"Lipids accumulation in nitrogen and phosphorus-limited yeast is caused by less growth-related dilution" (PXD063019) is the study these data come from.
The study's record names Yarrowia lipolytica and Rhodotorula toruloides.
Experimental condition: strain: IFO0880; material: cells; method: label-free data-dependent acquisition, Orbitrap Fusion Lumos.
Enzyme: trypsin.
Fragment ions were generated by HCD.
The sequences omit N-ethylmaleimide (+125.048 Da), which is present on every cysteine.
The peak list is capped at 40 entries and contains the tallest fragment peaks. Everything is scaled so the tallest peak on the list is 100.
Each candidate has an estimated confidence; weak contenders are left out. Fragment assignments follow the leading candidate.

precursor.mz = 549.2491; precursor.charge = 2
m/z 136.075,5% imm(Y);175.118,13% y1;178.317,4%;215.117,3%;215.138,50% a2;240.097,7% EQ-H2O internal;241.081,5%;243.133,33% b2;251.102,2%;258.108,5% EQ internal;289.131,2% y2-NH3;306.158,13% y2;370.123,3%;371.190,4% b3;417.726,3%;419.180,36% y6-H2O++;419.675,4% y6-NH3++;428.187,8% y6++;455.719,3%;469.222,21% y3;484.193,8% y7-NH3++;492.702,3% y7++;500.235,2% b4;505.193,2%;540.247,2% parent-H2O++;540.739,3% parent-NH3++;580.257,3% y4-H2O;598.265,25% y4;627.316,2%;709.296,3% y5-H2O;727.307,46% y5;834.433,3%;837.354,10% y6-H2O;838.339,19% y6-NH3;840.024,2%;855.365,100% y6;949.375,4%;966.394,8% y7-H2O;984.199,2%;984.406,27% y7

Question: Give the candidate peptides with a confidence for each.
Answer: LEQEEYMR [0.99]

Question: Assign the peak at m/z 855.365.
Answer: m/z 855.365: y6, the last 6 residues (QEEYMR), charge 1+.

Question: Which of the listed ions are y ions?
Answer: y1, y2, y3, y4, y5, y6 and y7.

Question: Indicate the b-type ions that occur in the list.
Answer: b2, b3 and b4.